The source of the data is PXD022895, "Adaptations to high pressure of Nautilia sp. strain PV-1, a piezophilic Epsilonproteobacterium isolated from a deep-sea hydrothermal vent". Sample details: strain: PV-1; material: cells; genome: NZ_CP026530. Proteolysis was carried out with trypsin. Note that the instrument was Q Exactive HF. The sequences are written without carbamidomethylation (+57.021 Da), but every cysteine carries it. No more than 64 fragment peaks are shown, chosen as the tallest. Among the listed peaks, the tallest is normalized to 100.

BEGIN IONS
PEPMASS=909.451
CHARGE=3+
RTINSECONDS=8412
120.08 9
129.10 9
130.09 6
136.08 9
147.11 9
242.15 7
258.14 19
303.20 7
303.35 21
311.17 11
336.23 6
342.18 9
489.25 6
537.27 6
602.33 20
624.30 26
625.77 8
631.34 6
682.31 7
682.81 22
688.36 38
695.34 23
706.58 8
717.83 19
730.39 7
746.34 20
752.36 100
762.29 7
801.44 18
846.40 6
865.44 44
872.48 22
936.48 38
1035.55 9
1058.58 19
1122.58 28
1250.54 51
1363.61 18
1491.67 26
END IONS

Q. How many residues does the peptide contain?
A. It contains 27 residues.

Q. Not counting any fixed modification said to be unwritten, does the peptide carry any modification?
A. Yes, oxidation on M8 and oxidation on M23.

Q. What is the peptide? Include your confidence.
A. VGGQFIQM[Oxidation]EDEIAGISVALGASM[Oxidation]SGVK
ID confidence: very strong

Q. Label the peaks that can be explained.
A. [(147.11, "y1"), (303.20, "y3"), (537.27, "y5"), (624.30, "y6"), (695.34, "y7"), (752.36, "y8"), (865.44, "y9"), (936.48, "y10"), (1035.55, "y11"), (1122.58, "y12"), (342.18, "b4"), (489.25, "b5"), (602.33, "b6"), (730.39, "b7"), (1250.54, "b11"), (1363.61, "b12"), (1491.67, "b14"), (130.09, "y1-NH3"), (631.34, "y7-CH4SO"), (688.36, "y8-CH4SO"), (801.44, "y9-CH4SO"), (872.48, "y10-CH4SO"), (1058.58, "y12-CH4SO"), (129.10, "a2"), (242.15, "int IQ"), (258.14, "int GIS"), (120.08, "imm(F)")]